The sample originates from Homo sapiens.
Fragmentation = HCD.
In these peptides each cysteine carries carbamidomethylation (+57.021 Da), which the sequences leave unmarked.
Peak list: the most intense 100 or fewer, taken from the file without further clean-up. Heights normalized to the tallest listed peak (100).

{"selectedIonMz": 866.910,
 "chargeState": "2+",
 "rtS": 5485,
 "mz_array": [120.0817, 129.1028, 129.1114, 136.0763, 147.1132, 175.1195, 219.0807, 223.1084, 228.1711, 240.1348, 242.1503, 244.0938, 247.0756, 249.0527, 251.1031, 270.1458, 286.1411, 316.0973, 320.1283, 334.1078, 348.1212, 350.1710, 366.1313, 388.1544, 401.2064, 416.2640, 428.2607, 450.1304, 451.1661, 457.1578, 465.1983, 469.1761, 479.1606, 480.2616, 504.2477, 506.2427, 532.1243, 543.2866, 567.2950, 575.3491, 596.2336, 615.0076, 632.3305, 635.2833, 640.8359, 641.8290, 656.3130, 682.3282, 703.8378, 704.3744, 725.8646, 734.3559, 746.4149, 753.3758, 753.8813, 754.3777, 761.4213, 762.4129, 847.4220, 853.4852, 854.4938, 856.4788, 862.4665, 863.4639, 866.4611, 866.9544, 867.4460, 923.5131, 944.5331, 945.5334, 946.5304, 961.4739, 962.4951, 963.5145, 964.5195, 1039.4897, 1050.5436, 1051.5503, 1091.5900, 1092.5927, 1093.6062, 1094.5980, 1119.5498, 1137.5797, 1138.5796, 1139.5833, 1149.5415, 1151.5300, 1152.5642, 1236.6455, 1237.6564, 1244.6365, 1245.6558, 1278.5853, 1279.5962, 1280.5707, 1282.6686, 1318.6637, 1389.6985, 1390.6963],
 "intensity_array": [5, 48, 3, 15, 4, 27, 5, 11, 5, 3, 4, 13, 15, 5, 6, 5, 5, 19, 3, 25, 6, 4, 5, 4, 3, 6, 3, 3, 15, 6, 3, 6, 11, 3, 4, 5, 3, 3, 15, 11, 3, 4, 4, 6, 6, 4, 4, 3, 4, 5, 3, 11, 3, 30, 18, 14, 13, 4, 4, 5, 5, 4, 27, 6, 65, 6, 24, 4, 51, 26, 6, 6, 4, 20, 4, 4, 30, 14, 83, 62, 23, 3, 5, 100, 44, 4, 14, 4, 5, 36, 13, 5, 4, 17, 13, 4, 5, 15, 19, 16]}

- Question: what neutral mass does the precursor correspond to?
  It comes to 1731.805 Da, via (m/z − 1.00728) × 2.

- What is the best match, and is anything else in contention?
  MDSYVSSTTGESVITR (99%)

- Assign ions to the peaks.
  175.1195 [y1 +R]; 575.3491 [y5]; 761.4213 [y7 +GE]; 862.4665 [y8 +T]; 963.5145 [y9 +T]; 1050.5436 [y10 +S]; 1137.5797 [y11 +S]; 1236.6455 [y12 +V]; 247.0756 [b2 +MD]; 334.1078 [b3 +S]; 316.0973 [b3-H2O]; 479.1606 [b4-H2O]; 219.0807 [a2]; 348.1212 [DSY-H2O internal]; 350.1710 [SYV internal]; 366.1313 [DSY internal]; 465.1983 [DSYV internal]; 136.0763 [imm Y]; 863.4639 [y8 iso1]; 964.5195 [y9 iso1]; 1051.5503 [y10 iso1]; 1138.5796 [y11 iso1]; 1139.5833 [y11 iso2]; 1237.6564 [y12 iso1]